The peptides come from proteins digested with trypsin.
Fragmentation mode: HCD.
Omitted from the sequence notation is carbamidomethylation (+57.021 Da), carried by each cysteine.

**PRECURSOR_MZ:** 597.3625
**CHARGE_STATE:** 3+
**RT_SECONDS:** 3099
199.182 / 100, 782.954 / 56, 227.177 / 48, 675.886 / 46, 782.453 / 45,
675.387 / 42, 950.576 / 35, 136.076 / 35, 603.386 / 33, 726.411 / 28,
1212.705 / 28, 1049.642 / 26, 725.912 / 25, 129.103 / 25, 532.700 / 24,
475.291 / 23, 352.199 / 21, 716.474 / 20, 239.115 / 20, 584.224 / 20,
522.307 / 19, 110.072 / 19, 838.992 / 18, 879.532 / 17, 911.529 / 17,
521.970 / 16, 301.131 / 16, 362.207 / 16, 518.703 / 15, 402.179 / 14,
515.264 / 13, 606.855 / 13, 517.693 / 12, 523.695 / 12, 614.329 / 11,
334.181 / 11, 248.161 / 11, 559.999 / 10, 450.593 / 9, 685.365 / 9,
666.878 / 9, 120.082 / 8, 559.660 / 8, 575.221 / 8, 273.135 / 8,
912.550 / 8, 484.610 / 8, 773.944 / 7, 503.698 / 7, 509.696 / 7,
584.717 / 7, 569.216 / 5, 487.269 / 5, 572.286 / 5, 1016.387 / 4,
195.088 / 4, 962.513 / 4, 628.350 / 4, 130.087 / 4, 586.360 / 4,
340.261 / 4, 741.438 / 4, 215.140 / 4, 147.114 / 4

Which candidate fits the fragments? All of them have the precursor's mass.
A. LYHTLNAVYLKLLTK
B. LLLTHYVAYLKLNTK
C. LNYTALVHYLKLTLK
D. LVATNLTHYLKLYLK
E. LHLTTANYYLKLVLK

Answer B: LLLTHYVAYLKLNTK. b and y ions matched: 5 for A, 19 for B, 2 for C, 2 for D and 2 for E.

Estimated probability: 0.99
Fragment assignments:
  110.072 Imm-H
  129.103 y1-H2O+
  130.087 y1-NH3+
  136.076 Imm-Y
  147.114 y1+
  199.182 a2+
  215.140 int(LT)
  227.177 b2+
  239.115 int(TH)
  248.161 y2+
  273.135 int(HY-CO)
  301.131 int(HY)
  340.261 b3+
  352.199 int(LTH)
  362.207 y3+
  402.179 int(THY)
  475.291 y4+
  515.264 int(LTHY)
  521.970 y13+++
  522.307 y13+++ 13C
  586.360 y5-NH3+
  603.386 y5+
  606.855 y10++
  666.878 y11-NH3++
  675.387 y11++
  675.886 y11++ 13C
  716.474 y6+
  725.912 y12++
  726.411 y12++ 13C
  741.438 b6+
  773.944 y13-NH3++
  782.453 y13++
  782.954 y13++ 13C
  838.992 y14++
  879.532 y7+
  911.529 b8+
  950.576 y8+
  1049.642 y9+
  1212.705 y10+